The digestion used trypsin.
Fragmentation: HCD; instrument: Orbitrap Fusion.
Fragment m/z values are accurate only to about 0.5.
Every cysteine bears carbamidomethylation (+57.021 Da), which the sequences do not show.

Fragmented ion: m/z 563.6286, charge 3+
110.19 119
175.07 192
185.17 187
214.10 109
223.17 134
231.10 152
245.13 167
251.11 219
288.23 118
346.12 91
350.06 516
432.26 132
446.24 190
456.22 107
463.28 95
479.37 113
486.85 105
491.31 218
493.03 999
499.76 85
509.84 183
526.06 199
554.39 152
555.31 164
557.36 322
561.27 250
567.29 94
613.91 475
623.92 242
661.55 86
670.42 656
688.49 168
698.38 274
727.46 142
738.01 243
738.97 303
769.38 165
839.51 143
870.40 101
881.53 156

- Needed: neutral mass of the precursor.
  Applying (m/z − 1.00728) × 3 yields 1687.864 Da.

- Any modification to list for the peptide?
  No, there is none to report.

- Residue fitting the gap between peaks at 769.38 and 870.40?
  It works out to 101.02, which fits threonine (T) (residue mass 101.05).

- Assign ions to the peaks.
  110.19 [imm. H], 175.07 [y1], 185.17 [a2], 346.12 [b6^2+], 350.06 [y6^2+ or b3], 446.24 [y4], 463.28 [b4], 493.03 [y13^3+], 499.76 [y9^2+], 526.06 [y14^3+], 557.36 [y10^2+], 561.27 [y5], 613.91 [y11^2+], 670.42 [y12^2+], 698.38 [y6], 738.97 [y13^2+], 769.38 [y7], 870.40 [y8]

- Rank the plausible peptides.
  1. IVHLIDQTAHDAAER 99%

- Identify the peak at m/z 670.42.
  mz=670.42; ion=y12^2+; description=the last 12 residues (LIDQTAHDAAER), charge 2+

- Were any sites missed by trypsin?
  Missed cleavages: none.

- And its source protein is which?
  histidine kinase (N4G62_00600, A0ABU5LKR7, Sphingomonas sanguinis), residues 159 to 173 (not unique: other genes encoding it, 2).